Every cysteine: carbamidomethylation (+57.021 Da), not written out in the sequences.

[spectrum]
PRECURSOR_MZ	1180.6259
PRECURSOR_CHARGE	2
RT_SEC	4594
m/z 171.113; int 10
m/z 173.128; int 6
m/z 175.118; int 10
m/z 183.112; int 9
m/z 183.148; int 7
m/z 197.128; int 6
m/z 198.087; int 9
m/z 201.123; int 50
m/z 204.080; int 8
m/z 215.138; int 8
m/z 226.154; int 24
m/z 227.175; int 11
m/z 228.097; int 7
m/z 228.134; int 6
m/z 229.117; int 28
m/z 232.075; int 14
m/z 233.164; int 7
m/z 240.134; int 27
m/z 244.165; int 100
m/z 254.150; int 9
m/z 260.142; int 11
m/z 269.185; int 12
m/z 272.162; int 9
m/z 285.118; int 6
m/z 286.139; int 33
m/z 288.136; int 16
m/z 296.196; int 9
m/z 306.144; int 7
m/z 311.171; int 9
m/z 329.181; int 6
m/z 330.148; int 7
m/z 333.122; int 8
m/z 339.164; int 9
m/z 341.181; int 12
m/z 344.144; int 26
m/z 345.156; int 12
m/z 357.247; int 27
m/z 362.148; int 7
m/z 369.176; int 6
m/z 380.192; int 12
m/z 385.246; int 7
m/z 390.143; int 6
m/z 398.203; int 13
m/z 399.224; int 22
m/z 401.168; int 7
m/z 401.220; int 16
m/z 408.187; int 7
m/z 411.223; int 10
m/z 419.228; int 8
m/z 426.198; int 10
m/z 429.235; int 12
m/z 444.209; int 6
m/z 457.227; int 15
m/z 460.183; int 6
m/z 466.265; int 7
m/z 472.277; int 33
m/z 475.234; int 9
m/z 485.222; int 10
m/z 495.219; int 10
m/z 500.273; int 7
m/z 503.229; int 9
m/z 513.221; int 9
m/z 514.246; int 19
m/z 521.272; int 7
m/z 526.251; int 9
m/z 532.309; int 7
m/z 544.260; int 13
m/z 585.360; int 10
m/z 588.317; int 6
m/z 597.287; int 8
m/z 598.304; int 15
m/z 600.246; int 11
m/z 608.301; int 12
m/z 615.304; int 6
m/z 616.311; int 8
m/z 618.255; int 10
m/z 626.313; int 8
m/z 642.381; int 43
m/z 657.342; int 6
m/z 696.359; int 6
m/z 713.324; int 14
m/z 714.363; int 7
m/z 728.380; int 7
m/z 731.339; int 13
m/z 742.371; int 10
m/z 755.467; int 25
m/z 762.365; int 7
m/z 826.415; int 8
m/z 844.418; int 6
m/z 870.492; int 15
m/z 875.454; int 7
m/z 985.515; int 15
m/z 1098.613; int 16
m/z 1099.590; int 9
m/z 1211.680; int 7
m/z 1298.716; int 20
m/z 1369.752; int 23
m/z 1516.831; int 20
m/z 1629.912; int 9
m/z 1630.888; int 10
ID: none found
Precursor neutral mass: 2359.237 Da

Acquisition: The proteins had been digested by trypsin. Fragmentation was done with HCD.